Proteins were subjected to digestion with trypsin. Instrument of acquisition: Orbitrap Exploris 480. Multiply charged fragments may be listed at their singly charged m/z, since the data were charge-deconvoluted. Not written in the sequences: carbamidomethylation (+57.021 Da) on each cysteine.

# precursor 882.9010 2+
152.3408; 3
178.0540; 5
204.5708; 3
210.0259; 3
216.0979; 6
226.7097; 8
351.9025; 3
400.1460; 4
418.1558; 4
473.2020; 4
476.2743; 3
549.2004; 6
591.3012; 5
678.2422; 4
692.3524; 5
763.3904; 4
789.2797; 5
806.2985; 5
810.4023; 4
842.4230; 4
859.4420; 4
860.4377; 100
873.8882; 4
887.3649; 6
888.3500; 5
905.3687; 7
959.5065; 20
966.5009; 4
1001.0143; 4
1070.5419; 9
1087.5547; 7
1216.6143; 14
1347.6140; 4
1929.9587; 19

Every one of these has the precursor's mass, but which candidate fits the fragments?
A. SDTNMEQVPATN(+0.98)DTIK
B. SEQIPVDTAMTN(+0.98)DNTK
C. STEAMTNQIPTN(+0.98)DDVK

A
Matching the b and y ions to the spectrum gives 13 for A, 0 for B and 0 for C.

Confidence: almost certain
Peak assignments:
476.2743 → y4+
591.3012 → y5+
692.3524 → y6+
763.3904 → y7+
860.4377 → y8+
959.5065 → y9+
1087.5547 → y10+
1216.6143 → y11+
418.1558 → b4+
549.2004 → b5+
678.2422 → b6+
806.2985 → b7+
905.3687 → b8+
842.4230 → y8-H2O+
1070.5419 → y10-NH3+
400.1460 → b4-H2O+
789.2797 → b7-NH3+
887.3649 → b8-H2O+
888.3500 → b8-NH3+
873.8882 → parent-H2O++
216.0979 → internal-TN